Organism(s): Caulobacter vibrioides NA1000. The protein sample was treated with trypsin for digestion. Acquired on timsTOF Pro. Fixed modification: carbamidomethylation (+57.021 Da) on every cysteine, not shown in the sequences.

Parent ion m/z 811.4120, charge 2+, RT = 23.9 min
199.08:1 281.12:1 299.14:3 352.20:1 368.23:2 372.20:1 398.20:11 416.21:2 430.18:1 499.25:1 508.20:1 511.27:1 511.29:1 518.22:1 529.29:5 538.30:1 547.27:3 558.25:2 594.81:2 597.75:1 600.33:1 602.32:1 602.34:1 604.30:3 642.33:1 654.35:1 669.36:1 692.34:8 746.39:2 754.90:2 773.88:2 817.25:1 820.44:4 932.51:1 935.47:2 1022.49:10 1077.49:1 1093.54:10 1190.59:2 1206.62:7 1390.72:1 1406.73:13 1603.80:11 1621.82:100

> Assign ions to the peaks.
y6 692.34, y7 820.44, y8 935.47, y9 1022.49, y10 1093.54, y10^2 547.27, y11 1206.62, y13 1406.73, b4 416.21, b5 529.29, b6 600.33, y11-18^2 594.81, b3-18 299.14, b4-18 398.20, b5-18 511.29, b7-18 669.36, prec 1621.82, internal-KPAA 368.23, internal-PAAYD 518.22

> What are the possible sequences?
NTTVIASDKPAAYDR
Reliability: near certain, 99%
Lower-ranked matches: none in contention

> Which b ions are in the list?
b4, b5 and b6.

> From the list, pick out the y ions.
y6, y7, y8, y9, y10, y11 and y13.

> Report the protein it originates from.
RNA polymerase sigma factor RpoD (rpoD, P52324), residues 96 to 110.